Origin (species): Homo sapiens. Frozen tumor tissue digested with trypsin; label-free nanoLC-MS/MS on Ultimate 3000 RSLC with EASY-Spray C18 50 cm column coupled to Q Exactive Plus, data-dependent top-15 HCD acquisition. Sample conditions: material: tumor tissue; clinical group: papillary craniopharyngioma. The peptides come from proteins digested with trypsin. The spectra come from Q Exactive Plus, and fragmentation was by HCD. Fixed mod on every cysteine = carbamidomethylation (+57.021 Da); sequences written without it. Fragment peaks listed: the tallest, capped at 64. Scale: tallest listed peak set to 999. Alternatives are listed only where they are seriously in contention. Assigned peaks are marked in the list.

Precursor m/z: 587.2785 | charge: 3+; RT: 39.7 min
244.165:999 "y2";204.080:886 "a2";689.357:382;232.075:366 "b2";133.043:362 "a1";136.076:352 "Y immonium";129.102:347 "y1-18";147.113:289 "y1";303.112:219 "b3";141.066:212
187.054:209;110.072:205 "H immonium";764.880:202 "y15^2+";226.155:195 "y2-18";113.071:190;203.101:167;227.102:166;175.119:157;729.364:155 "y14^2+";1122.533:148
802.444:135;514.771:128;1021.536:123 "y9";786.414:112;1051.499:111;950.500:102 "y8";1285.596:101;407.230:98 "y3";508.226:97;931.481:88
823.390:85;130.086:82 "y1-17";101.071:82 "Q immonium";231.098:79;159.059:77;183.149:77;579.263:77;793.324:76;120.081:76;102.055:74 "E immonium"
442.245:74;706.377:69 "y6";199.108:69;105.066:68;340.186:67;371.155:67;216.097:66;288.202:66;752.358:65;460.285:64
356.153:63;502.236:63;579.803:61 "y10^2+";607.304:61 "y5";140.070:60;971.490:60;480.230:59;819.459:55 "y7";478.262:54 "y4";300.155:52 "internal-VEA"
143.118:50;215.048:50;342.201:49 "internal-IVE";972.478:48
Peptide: CAAGGQGHAMIVEAYPK
Confidence in the match: 99%
Precursor mass error: -2.5 ppm | Explained intensity: 58% | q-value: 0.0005 | Source protein: Trifunctional enzyme subunit beta, mitochondrial (HADHB, P55084) | Protein's organism: Homo sapiens | Termini: one end was not made by the enzyme | Order taken from the database: C1-A2, G4-G7